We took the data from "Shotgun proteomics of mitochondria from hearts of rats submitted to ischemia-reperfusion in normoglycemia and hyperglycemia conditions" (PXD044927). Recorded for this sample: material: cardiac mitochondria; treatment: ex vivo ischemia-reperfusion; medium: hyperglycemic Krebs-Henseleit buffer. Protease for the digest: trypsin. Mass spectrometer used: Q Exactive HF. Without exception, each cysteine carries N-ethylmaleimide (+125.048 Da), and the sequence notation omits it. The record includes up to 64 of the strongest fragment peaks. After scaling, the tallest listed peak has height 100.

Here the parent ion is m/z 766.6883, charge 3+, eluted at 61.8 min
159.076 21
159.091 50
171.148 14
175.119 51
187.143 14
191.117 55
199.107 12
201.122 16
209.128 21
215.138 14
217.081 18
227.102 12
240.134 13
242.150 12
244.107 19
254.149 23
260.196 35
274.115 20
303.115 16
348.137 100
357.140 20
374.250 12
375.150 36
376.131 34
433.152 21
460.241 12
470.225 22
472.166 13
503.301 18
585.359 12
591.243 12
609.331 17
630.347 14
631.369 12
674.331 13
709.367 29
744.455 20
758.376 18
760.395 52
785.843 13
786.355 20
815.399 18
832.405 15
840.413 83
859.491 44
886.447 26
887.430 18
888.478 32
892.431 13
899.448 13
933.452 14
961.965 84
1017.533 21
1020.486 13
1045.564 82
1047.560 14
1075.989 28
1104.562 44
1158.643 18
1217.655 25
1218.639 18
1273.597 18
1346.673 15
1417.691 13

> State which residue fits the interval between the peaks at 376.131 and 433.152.
The peaks are 57.021 apart, matching glycine (G) with residue mass 57.021.

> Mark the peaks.
y1 +R at 175.119 | y3 +AK at 374.250 | y7 at 760.395 | y8 +K at 888.478 | y9 +E at 1017.533 | y10 +S at 1104.562 | y11 +L at 1217.655 | y11 2+ at 609.331 | y12 +E at 1346.673 | y13 2+ +A at 709.367 | y15 2+ +FD at 840.413 | y16 2+ +W at 933.452 | y17 2+ +G at 961.965 | y18 2+ +C at 1075.989 | b2 +FC at 376.131 | b3 +G at 433.152 | y14-NH3 2+ at 758.376 | a2 at 348.137 | int(LS) at 201.122 | int(SE) at 217.081 | int(GW) at 244.107 | int(CGW) at 472.166 | imm(W) at 159.091

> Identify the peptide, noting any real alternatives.
1. FCGWFDAELSEKGAEEAKR	99%
Probable second peptide in the scan: SADTLWDIQKDLK [z=2] - b2 at 159.076 | y2 at 260.196 | b4 at 375.150 | y6 at 744.455 | y7 at 859.491 | y8 at 1045.564 | y9 at 1158.643 | b11 at 1273.597